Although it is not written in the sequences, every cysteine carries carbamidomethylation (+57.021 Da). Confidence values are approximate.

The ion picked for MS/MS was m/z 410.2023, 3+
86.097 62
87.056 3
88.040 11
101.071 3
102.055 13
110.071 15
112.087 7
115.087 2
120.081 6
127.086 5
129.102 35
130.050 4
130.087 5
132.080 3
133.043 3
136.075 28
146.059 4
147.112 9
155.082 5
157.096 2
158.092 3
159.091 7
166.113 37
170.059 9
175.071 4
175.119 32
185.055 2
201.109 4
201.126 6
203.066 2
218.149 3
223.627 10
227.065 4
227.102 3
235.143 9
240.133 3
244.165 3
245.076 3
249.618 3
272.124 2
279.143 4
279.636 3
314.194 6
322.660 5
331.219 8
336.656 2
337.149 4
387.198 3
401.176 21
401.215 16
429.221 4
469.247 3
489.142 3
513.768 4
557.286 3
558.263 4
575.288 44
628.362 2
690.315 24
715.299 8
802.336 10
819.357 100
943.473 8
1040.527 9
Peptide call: DSN[Deamidated]RPSGIPER
Chance of being right: 50%
Other contenders: another sequence or form - 50%
Precursor neutral mass: 1227.585 Da
Ions assigned: immonium L/I at 86.097 | a1 at 88.040 | immonium E at 102.055 | immonium R-17 at 112.087 | y1-17 at 158.092 | a2 at 175.071 | y1 at 175.119 | b2-18 at 185.055 | y3^2 at 201.109 | b2 at 203.066 | y3 at 401.215 | y9^2 at 513.768 | y10^2 at 557.286 | b7 at 715.299

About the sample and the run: This sample is of Homo sapiens origin. Recorded for this sample: material: cerebrospinal fluid. The protease here was trypsin. Data were collected on Q Exactive. Charge deconvolution was applied to those fragments whose charge was readable.